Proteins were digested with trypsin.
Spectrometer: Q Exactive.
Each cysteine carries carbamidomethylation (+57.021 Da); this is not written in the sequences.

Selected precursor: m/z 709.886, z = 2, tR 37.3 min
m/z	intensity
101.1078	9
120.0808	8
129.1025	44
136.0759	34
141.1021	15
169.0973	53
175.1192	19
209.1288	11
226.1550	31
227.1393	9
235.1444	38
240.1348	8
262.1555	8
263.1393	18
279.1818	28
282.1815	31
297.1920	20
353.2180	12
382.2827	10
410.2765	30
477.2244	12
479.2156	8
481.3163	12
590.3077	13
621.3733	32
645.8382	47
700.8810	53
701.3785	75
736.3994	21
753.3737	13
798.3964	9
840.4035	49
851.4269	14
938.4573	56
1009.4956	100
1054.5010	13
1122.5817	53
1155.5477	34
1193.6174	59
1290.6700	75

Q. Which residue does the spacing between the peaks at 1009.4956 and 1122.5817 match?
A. Delta = 113.0861; match: leucine or isoleucine (L/I) (residue mass 113.0841).

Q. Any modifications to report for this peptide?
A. None.

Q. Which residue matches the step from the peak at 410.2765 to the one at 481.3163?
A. The distance between the peaks is 71.0398, which fits the residue mass of alanine (A), 71.0371.

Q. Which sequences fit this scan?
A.
  KPAIASDDLSVFR	99%

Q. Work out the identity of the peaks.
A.
175.1192	y1
621.3733	y5
736.3994	y6
851.4269	y7
938.4573	y8
1009.4956	y9
1122.5817	y10
1193.6174	y11
1290.6700	y12
645.8382	y12++
226.1550	b2
297.1920	b3
410.2765	b4
481.3163	b5
798.3964	b8
209.1288	b2-NH3
279.1818	b3-H2O
101.1078	a1
382.2827	a4
700.8810	parent-H2O++
701.3785	parent-NH3++
141.1021	int(PA-CO)
169.0973	int(PA)
282.1815	int(PAI)
353.2180	int(PAIA)
120.0808	imm. F